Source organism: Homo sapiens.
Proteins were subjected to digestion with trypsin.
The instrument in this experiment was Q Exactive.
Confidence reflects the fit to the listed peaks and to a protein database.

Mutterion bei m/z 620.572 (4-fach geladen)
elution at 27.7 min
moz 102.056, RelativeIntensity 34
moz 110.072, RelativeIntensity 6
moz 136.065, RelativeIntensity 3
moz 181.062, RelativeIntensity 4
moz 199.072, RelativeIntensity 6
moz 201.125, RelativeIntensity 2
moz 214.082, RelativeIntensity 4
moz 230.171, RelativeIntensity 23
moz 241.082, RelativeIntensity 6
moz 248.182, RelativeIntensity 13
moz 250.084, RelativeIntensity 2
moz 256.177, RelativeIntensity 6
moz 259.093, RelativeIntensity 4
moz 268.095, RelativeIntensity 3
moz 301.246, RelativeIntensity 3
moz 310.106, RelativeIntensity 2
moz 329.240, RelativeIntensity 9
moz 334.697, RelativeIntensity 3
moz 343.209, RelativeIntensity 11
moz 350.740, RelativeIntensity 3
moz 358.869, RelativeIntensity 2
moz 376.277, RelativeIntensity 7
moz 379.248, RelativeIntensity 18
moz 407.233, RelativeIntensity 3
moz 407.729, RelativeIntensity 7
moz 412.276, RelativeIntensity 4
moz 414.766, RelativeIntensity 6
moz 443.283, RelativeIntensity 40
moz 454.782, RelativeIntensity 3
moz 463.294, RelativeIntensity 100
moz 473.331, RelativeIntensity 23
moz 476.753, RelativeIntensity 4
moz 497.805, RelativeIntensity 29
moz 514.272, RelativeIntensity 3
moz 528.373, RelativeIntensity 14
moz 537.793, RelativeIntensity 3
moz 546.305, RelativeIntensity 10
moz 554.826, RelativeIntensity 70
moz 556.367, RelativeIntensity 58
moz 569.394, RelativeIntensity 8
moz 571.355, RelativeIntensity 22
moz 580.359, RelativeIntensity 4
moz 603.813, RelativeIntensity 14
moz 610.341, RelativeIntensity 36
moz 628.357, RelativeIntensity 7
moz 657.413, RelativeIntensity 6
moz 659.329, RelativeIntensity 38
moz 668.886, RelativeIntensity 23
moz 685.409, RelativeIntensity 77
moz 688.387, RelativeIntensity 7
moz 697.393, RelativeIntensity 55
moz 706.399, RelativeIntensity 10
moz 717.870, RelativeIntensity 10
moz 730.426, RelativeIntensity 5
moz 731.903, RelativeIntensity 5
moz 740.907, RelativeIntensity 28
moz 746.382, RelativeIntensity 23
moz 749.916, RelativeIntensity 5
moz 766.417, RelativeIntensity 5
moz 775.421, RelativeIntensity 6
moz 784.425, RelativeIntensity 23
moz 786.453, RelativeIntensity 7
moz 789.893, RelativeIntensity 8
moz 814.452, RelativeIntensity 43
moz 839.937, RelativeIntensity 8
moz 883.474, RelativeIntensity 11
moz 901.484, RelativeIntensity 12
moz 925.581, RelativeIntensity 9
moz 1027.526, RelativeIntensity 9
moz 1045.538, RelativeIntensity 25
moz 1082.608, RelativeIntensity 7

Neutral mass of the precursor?
Result 2478.259 Da; calc: (m/z − 1.00728) × 4.

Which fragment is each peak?
* 376.277 = y1
* 473.331 = y2
* 350.740 = y4^2
* 379.248 = y5^2
* 414.766 = y6^2
* 925.581 = y7
* 463.294 = y7^2
* 603.813 = y9^2
* 717.870 = y11^2
* 746.382 = y12^2
* 789.893 = y13^2
* 329.240 = b1
* 443.283 = b2
* 556.367 = b3
* 685.409 = b4
* 814.452 = b5
* 901.484 = b6
* 1045.538 = b8
* 454.782 = y7-17^2
* 497.805 = y8-98^2
* 537.793 = y8-18^2
* 554.826 = y9-98^2
* 659.329 = y10-18^2
* 668.886 = y11-98^2
* 697.393 = y12-98^2
* 740.907 = y13-98^2
* 784.425 = y14-98^2
* 883.474 = b6-18
* 1027.526 = b8-18
* 301.246 = a1
* 528.373 = a3
* 657.413 = a4
* 786.453 = a5
* 241.082 = internal-EE-18
* 259.093 = internal-EE
* 102.056 = imm. E
* 230.171 = whole tag

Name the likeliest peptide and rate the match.
(tmt)-VNLEESSGVENS(ph)PAGARPK(tmt)
Confidence: near certain, 99%

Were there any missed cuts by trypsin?
The peptide contains none.

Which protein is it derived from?
Sec1 family domain-containing protein 1 (SCFD1, Q8WVM8), residues 292 to 310.

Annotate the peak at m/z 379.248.
The peak at m/z 379.248 is assigned to y5^2, which represents the last 5 residues (GARPK), charge 2+.